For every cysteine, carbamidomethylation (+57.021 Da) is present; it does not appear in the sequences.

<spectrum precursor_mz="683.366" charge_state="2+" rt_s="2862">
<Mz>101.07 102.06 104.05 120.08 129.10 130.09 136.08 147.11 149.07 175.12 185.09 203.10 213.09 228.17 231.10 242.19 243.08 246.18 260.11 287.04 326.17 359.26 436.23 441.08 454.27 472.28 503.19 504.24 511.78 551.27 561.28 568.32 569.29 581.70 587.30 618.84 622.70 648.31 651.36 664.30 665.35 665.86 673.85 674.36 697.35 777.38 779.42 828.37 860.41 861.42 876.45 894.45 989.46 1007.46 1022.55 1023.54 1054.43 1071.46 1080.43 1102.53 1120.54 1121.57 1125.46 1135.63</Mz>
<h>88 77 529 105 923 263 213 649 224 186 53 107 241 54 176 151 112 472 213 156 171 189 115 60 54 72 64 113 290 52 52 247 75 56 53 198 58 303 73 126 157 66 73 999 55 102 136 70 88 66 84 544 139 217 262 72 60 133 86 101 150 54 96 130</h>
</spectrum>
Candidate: ETLKDQYEIVK (very high)
Modifications: none | Chemical formula: C61H100N14O21 | Monoisotopic mass: 1364.7187 Da | Share of listed intensity explained: 69% | Cleavages seen: 9 of 10 | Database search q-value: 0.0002 | Source protein: Legumain prodomain domain-containing protein (Mp_1g01450, A0AAF6AKD1) | Taxon: Marchantia polymorpha | Measured neutral mass: 1364.717 Da
Fragment assignments: 101.07 Imm-Q, 102.06 a1, 129.10 y1-H2O, 130.09 y1-NH3, 136.08 Imm-Y, 147.11 y1, 203.10 a2, 213.09 b2-H2O, 228.17 y2-H2O, 231.10 b2, 242.19 LK internal, 246.18 y2, 326.17 b3-H2O, 359.26 y3, 472.28 b4, 504.24 b8++, 511.78 y8++, 568.32 y9++, 569.29 b5-H2O, 587.30 b5, 618.84 y10++, 651.36 y5, 674.36 p-H2O++, 697.35 b6-H2O, 779.42 y6, 860.41 b7-H2O, 876.45 y7-H2O, 894.45 y7, 989.46 b8-H2O, 1007.46 b8, 1022.55 y8, 1102.53 b9-H2O, 1120.54 b9, 1135.63 y9

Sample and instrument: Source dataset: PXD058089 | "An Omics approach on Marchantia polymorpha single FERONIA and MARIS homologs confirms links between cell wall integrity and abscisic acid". Sampled organism(s): Marchantia polymorpha. Sample details: run type: fraction series; material: thallus with rhizoids; pooled conditions: Tak-1, Tak-2, Mpfer-1, Mpmri-1; extract: strong cation exchange fractionation; fraction: SCX fraction 6. Proteolysis was carried out with trypsin. The spectra come from Q Exactive Plus, and fragmentation was by HCD.